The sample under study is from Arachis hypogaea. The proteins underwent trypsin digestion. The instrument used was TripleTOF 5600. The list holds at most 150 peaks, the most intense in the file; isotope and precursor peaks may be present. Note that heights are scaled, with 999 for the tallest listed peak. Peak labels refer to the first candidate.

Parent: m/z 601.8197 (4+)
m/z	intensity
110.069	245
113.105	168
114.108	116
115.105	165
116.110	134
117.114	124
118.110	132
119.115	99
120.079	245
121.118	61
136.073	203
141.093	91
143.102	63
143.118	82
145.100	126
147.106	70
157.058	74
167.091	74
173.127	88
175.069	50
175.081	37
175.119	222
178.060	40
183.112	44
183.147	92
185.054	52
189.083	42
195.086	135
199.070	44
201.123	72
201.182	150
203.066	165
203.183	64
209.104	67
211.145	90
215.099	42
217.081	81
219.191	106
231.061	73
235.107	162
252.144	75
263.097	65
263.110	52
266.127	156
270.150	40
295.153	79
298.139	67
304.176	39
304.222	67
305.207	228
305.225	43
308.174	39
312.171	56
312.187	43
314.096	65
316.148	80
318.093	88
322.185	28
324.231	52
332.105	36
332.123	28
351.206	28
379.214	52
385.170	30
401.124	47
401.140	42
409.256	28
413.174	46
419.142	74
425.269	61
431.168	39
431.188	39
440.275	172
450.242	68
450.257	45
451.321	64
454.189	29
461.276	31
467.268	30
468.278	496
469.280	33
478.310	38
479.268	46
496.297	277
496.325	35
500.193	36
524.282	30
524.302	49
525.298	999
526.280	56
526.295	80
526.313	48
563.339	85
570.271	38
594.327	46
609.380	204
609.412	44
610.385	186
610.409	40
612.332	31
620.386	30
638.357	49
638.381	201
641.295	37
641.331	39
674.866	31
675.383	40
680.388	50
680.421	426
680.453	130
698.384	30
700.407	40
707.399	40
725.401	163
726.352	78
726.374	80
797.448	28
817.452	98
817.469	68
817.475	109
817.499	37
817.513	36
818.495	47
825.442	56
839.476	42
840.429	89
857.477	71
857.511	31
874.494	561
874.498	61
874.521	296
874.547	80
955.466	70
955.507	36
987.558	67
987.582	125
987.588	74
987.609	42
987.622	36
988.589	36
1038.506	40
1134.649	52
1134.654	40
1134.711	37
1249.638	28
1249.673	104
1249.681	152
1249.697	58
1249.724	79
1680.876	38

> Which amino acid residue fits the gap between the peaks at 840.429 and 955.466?
Peak-to-peak difference 115.037; matches aspartate (D), residue mass 115.027.

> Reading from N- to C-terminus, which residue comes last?
Arginine, symbol R.

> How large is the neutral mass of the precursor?
(m/z − 1.00728) × 4 = 2403.250 Da.

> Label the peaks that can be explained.
175.119 = y1 +R, 496.297 = y4 +ALH, 609.380 = y5 +I, 680.421 = y6 +A, 817.475 = y7 +H, 874.498 = y8 +G, 987.582 = y9 +I, 1134.654 = y10 +F, 1249.681 = y11 +D, 450.257 = y12^3 +V, 468.278 = b1 +(itraq8)-Y, 525.298 = b2 +G, 638.381 = b3 +L, 840.429 = b5 +SD, 955.466 = b6 +D, 295.153 = y2-NH3, 479.268 = y4-NH3, 857.477 = y8-NH3, 707.399 = b4-H2O, 1038.506 = b7-H2O, 440.275 = a1, 167.091 = int(GH-CO), 173.127 = int(LS-CO), 183.112 = int(LS-H2O), 185.054 = int(SD-H2O), 195.086 = int(GH), 199.070 = int(DT-H2O), 201.123 = int(LS), 203.066 = int(SD), 209.104 = int(HA), 217.081 = int(DT), 231.061 = int(DD), 298.139 = int(LSD-H2O), 308.174 = int(IGH), 316.148 = int(LSD), 318.093 = int(SDD), 322.185 = int(HAI), 419.142 = int(SDDT), 110.069 = imm H, 136.073 = imm Y, 113.105 = tag reporter, 114.108 = tag reporter, 115.105 = tag reporter, 116.110 = tag reporter, 117.114 = tag reporter, 118.110 = tag reporter, 119.115 = tag reporter, 121.118 = tag reporter, 469.280 = b1 iso1

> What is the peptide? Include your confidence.
(itraq8)-YGLSDDTVDFIGHAIALHR [0.99]

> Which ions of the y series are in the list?
y1, y4, y5, y6, y7, y8, y9, y10, y11 and y12.

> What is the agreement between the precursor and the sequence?
The theoretical value, m/z 601.8195, yields a relative error of +0.3 ppm.

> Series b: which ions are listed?
b1, b2, b3, b5 and b6.

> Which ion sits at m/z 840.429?
mz=840.429; ion=b5; description=the first 5 residues (YGLSD), charge 1+